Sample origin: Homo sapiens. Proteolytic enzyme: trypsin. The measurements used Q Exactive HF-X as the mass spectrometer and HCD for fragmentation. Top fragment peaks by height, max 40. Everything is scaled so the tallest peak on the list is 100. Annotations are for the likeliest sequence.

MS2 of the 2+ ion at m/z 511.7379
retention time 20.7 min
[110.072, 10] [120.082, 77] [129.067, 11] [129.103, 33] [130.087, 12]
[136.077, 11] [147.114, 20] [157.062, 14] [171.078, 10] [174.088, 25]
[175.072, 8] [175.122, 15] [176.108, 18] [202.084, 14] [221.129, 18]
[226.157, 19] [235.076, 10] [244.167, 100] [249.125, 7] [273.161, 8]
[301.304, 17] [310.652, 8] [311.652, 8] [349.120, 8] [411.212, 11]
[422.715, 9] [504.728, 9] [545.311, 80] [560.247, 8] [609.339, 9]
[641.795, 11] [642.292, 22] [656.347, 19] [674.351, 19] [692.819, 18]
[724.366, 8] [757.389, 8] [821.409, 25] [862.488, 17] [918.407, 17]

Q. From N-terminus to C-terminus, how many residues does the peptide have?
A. 9 residues long.

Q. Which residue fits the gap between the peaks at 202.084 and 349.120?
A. That is a gap of 147.036, so it matches methionine (M) with oxidation (residue mass 147.035).

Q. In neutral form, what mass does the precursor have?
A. 1021.461 Da = 2 × (m/z − 1.00728).

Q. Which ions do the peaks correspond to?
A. 147.11 y1 +K, 244.17 y2 +P, 545.31 y5 +PGF, 273.16 y5++, 674.35 y6 +E, 202.08 b2 +NS, 349.12 b3 +M(ox), 129.10 y1-H2O, 130.09 y1-NH3, 226.16 y2-H2O, 656.35 y6-H2O, 757.39 y7-CH4SO, 174.09 a2, 235.08 internal-SM(ox), 120.08 imm F

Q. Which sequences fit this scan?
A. NSM(ox)EPGFPK
Assignment confidence: secure